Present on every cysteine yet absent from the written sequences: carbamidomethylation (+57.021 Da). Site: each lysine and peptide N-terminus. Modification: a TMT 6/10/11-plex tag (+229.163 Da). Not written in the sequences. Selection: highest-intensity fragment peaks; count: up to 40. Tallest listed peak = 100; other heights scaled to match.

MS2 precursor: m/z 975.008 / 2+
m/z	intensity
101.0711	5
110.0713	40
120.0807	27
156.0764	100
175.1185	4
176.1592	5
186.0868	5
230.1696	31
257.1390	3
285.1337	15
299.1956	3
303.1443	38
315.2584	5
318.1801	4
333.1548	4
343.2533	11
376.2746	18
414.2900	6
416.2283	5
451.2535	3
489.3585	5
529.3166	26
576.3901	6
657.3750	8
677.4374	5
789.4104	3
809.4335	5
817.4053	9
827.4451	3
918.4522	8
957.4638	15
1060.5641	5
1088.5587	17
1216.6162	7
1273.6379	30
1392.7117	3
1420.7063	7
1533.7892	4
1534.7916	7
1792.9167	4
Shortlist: {"LADQCTGLQGFLIFH": 0.99}
Explained intensity: 86% | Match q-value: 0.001 | Neutral mass: 1948.001 Da
Fragment matches:
* 101.0711 = Imm-Q
* 110.0713 = Imm-H
* 120.0807 = Imm-F
* 156.0764 = y1
* 186.0868 = internal-QG
* 230.1696 = intact tag
* 285.1337 = y2-H2O
* 303.1443 = y2
* 315.2584 = a1
* 318.1801 = internal-GFL
* 333.1548 = internal-QGF
* 343.2533 = b1
* 414.2900 = b2
* 416.2283 = y3
* 529.3166 = b3
* 657.3750 = b4
* 789.4104 = a5
* 817.4053 = b5
* 918.4522 = b6
* 957.4638 = b7-H2O
* 1060.5641 = a8
* 1088.5587 = b8
* 1216.6162 = b9
* 1273.6379 = b10
* 1392.7117 = a11
* 1420.7063 = b11
* 1533.7892 = b12

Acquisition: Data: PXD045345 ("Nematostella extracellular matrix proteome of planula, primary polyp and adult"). The specimen is from Nematostella vectensis. Experimental condition: material: decellularized mesoglea (extracellular matrix). Proteins were subjected to digestion with trypsin. The instrument was Q Exactive.